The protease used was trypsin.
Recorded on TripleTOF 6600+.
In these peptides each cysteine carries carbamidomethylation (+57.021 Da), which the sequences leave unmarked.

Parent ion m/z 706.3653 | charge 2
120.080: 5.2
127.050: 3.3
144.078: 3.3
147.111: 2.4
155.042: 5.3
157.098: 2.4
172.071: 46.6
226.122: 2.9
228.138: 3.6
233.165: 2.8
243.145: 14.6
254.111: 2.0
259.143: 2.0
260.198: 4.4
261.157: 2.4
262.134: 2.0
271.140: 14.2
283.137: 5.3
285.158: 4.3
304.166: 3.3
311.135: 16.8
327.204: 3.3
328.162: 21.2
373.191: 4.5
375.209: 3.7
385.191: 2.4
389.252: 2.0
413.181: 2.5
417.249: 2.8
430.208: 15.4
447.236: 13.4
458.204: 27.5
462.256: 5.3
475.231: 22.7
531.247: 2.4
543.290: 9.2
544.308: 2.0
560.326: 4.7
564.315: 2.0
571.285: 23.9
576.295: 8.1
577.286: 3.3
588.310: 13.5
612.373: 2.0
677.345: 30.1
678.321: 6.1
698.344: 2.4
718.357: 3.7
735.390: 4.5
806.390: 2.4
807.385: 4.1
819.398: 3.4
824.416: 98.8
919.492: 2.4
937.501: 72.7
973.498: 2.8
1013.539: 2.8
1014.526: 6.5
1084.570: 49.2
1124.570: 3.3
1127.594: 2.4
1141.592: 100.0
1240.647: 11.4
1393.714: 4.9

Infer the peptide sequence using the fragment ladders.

Precursor at m/z 706.3653 and 2+, hence neutral mass 1410.716 Da.

y series (read from the C-terminus; start 19.018, water plus a proton):
y1 147.111: +128.093 = K
y2 260.198: +113.087 = L/I
y4 462.256: +202.058 = a gap that may be A + M, or D + S (this step gives no order)
y5 576.295: +114.039 = N
y6 677.345: +101.050 = T
y7 824.416: +147.071 = F
y8 937.501: +113.085 = L/I
y9 1084.570: +147.069 = F
y10 1141.592: +57.022 = G
y11 1240.647: +99.055 = V
Last y -> MH+ (whole peptide): 171.08 = a gap that may be G + N (this step gives no order)

Start at 1.007 (a proton) and follow the b series from the N-terminus:
b2 172.071: +171.064 = a gap that may be G + N (this step gives no order)
b3 271.140: +99.069 = V
b4 328.162: +57.022 = G
b5 475.231: +147.069 = F
b6 588.310: +113.079 = L/I
b7 735.390: +147.080 = F

Together the steps give {171.064}VGFLFTN{202.058}LK, with each open stretch written as its mass. Read L as L or I.

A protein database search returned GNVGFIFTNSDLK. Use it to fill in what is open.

171.064 = GN (calculated 171.064)
202.058 = SD (calculated 202.059)
Calculated mass 1410.714 Da; observed 1410.716 Da.

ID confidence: very strong, 98%
What each peak is:
m/z 1141.592: y10
m/z 824.416: y7
m/z 937.501: y8
m/z 1084.570: y9
m/z 172.071: b2
m/z 677.345: y6
m/z 458.204: b5-NH3
m/z 571.285: b6-NH3
m/z 475.231: b5
m/z 328.162: b4
m/z 311.135: b4-NH3
m/z 243.145: a3
m/z 271.140: b3
m/z 588.310: b6
m/z 447.236: a5
m/z 1240.647: y11
m/z 576.295: y5
m/z 462.256: y4
m/z 155.042: b2-NH3
m/z 120.080: imm(F)
m/z 735.390: b7
m/z 260.198: y2
m/z 807.385: y7-NH3
m/z 718.357: b7-NH3
m/z 819.398: b8-NH3
m/z 304.166: internal VGF
m/z 144.078: a2
m/z 1124.570: y10-NH3
m/z 417.249: internal VGFI
m/z 919.492: y8-H2O
m/z 147.111: y1
m/z 157.098: internal VG
m/z 254.111: b3-NH3